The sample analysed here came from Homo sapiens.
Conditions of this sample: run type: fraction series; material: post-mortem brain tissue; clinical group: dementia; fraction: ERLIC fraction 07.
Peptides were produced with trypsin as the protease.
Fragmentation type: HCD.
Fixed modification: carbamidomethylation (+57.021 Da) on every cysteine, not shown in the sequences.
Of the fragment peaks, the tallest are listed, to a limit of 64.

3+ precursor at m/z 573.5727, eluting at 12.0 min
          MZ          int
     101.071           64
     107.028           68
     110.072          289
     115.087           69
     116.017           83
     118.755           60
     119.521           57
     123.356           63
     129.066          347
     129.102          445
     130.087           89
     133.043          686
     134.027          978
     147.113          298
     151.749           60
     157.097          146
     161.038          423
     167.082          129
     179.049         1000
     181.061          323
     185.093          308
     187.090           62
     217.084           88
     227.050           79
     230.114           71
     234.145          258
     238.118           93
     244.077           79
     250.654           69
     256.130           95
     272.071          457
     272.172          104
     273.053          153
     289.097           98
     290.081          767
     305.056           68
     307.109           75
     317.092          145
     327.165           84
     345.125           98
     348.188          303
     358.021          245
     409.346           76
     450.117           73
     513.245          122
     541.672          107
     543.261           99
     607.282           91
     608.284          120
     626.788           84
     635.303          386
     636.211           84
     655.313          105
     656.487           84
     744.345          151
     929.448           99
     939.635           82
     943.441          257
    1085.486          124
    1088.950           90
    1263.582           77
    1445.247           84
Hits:
1) CQ[+0.9840]CPSAAAQHCVNSK (99%)
PTMs: deamidation on Q2
Elemental formula: C66H107N23O25S3
Monoisotopic mass: 1717.6971 Da
Precursor mass error: -0.5 ppm
From protein: Integrin beta-8 (ITGB8, P26012)
Fragment assignments: imm. Q = 101.071 | imm. H = 110.072 | y1-H2O = 129.102 | y1-NH3 = 130.087 | a1 = 133.043 | y1 = 147.113 | SAA internal = 230.114 | y2 = 234.145 | PSA-H2O internal = 238.118 | PSA internal = 256.130 | b2-H2O = 272.071 | b2-NH3 = 273.053 | b2 = 290.081 | PSAA internal = 327.165 | CPS internal = 345.125 | y3 = 348.188 | y10^2 = 543.261 | y5 = 607.282 | y12-NH3^2 = 626.788 | y12^2 = 635.303 | y6 = 744.345 | y8 = 943.441